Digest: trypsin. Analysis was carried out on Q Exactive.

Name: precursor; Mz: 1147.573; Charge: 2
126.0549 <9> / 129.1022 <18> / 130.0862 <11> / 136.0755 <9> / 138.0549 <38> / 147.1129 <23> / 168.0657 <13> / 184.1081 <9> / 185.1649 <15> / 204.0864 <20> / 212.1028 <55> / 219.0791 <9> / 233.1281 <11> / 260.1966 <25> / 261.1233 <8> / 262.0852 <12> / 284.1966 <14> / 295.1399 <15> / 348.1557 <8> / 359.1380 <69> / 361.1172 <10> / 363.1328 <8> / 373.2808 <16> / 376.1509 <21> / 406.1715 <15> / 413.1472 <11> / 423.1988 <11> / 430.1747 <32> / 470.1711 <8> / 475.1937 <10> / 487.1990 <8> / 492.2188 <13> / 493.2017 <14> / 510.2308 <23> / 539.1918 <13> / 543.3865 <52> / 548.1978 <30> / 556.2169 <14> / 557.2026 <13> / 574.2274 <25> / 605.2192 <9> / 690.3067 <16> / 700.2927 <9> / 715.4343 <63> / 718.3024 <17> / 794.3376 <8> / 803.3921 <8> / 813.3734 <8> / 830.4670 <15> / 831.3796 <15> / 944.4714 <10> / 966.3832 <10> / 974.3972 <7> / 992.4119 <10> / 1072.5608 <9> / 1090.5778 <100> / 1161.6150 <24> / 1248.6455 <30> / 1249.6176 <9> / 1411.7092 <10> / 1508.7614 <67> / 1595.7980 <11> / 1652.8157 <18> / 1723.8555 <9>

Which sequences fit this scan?
LVPNM[+15.9949]AGSPYSAPYDGDGLLLK (0.99)

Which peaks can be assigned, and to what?
147.1129: y1 | 260.1966: y2 | 373.2808: y3 | 543.3865: y5 | 715.4343: y7 | 830.4670: y8 | 1090.5778: y10 | 1161.6150: y11 | 1248.6455: y12 | 1411.7092: y13 | 1508.7614: y14 | 1595.7980: y15 | 1652.8157: y16 | 1723.8555: y17 | 129.1022: y1-18 | 130.0862: y1-17 | 1072.5608: y10-18 | 185.1649: a2 | 184.1081: internal-PN-28 | 212.1028: internal-PN | 219.0791: internal-M[+15.9949]A | 233.1281: internal-PY-28 | 261.1233: internal-PY | 262.0852: internal-NM[+15.9949] | 284.1966: internal-GLL | 348.1557: internal-SPY | 359.1380: internal-PNM[+15.9949] | 363.1328: internal-M[+15.9949]AGS | 376.1509: internal-PYD | 430.1747: internal-PNM[+15.9949]A | 487.1990: internal-PNM[+15.9949]AG | 548.1978: internal-PYDGD | 574.2274: internal-PNM[+15.9949]AGS | 605.2192: internal-PYDGDG | 136.0755: Y immonium

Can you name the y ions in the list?
y1, y2, y3, y5, y7, y8, y10, y11, y12, y13, y14, y15, y16 and y17.

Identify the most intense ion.
m/z 1090.5778 is identified as y10, representing the last 10 residues (PYDGDGLLLK), charge 1+.